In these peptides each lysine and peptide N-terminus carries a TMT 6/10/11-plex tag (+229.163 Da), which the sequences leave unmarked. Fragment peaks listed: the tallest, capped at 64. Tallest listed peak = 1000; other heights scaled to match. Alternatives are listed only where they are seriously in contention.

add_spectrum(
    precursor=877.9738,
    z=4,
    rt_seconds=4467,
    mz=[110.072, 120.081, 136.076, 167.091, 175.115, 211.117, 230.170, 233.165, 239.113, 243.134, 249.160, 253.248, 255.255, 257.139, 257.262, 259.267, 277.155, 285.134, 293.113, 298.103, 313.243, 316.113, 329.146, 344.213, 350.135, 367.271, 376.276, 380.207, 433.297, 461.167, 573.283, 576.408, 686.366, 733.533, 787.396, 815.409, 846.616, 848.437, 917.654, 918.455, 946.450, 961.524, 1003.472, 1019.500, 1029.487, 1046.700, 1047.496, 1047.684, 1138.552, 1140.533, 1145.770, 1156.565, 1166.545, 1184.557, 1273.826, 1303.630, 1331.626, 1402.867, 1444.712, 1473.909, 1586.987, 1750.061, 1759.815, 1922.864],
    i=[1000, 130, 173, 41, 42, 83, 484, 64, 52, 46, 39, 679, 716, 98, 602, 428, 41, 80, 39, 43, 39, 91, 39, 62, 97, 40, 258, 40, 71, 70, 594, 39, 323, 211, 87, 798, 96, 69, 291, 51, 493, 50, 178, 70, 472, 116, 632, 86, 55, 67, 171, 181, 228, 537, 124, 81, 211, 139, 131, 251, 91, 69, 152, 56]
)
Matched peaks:
376.28 y1
733.53 y2
367.27 y2 2+
846.62 y3
917.65 y4
1046.70 y5
1145.77 y6
1273.83 y7
1402.87 y8
1473.91 y9
1586.99 y10
1750.06 y11
344.21 b1
573.28 b3
686.37 b4
815.41 b5
946.45 b6
1047.50 b7
1184.56 b8
1331.63 b9
1444.71 b10
1759.82 b13
1922.86 b14
1029.49 b7-H2O
1166.55 b8-H2O
918.46 a6
1019.50 a7
1156.57 a8
1303.63 a9
211.12 int. TH-CO
239.11 int. TH
243.13 int. LE
249.16 int. YL-CO
257.14 int. HF-CO
277.16 int. YL
285.13 int. HF
293.11 int. EY
298.10 int. EGE-H2O
316.11 int. EGE
329.15 int. AEQ
350.14 int. GEY
110.07 immonium H
120.08 immonium F
136.08 immonium Y
230.17 cleaved tag
Shortlist:
  NNDLEMTHFIEGEYLAEQVEAIKK (prob. 0.99)
Formula: C148[13C]12H253N34[15N]3O48S
Monoisotopic mass: 3507.8528 Da
Precursor error: +3.8 ppm
Intensity explained: 73%
Bond coverage: 20 of 23
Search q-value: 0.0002
Observed mass: 3507.866 Da

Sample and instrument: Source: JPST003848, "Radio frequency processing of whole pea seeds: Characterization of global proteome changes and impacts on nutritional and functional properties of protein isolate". The sample was prepared from Lathyrus oleraceus subsp. oleraceus. Conditions of this sample: material: seed protein isolate. The protein sample was treated with trypsin for digestion. Recorded on Q Exactive.